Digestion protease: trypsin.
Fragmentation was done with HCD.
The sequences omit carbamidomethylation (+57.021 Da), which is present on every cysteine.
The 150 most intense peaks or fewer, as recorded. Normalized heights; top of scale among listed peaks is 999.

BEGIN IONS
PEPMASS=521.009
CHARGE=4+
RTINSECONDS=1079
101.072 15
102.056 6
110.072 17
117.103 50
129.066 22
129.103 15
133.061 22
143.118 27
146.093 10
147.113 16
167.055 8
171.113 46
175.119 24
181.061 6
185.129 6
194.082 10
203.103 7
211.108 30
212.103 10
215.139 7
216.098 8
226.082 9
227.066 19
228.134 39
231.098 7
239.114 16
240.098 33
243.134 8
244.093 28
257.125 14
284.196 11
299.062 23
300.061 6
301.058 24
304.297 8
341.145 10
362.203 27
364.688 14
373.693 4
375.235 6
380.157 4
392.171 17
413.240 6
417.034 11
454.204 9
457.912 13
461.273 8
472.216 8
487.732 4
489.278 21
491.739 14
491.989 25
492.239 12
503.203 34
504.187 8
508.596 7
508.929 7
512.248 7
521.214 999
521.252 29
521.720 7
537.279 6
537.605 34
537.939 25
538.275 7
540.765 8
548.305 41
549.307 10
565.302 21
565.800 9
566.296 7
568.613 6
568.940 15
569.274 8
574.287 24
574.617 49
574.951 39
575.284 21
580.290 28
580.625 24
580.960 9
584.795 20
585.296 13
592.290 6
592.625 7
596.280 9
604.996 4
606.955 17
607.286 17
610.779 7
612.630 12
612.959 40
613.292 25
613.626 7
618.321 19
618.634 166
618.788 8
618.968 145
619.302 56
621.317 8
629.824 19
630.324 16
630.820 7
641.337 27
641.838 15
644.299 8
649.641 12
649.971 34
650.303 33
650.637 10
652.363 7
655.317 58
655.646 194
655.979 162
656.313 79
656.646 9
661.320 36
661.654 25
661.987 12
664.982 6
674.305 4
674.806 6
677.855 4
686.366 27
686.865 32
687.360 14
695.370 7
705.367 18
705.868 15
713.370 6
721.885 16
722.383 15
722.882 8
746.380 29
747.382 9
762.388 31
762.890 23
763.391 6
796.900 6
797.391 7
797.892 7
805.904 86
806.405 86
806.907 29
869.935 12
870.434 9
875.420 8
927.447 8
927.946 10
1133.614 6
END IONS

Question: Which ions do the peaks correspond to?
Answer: y1 at 175.119 | y3 at 375.235 | y4 at 489.278 | y5 at 618.321 | y6 at 746.380 | y6(2+) at 373.693 | y9(2+) at 584.795 | y10(2+) at 641.337 | y11(2+) at 705.367 | y12(2+) at 762.388 | y12(3+) at 508.596 | y13(2+) at 805.904 | y13(3+) at 537.605 | y14(2+) at 869.935 | y14(3+) at 580.290 | y15(2+) at 927.447 | y15(3+) at 618.634 | y16(3+) at 661.320 | b2 at 228.134 | y6-H2O(2+) at 364.688 | y13-H2O(2+) at 796.900 | y13-NH3(2+) at 797.391 | b2-NH3 at 211.108 | imm Q at 101.072 | imm E at 102.056 | imm H at 110.072 | y12(3+) iso1 at 508.929 | y13(3+) iso1 at 537.939 | y13(3+) iso2 at 538.275 | y14(3+) iso1 at 580.625 | y14(3+) iso2 at 580.960 | y9(2+) iso1 at 585.296 | y15(3+) iso1 at 618.968 | y15(3+) iso2 at 619.302 | y10(2+) iso1 at 641.838 | y16(3+) iso1 at 661.654 | y16(3+) iso2 at 661.987 | y11(2+) iso1 at 705.868 | y6 iso1 at 747.382 | y12(2+) iso1 at 762.890 | y12(2+) iso2 at 763.391 | y13-NH3(2+) iso1 at 797.892 | y13(2+) iso1 at 806.405 | y13(2+) iso2 at 806.907 | y14(2+) iso1 at 870.434 | y15(2+) iso1 at 927.946

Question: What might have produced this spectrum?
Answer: VQDQSNQLREHQENSLR
Confidence: 99%
Lower-ranked matches: none close

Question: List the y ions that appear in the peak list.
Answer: y1, y3, y4, y5, y6, y9, y10, y11, y12, y13, y14, y15 and y16.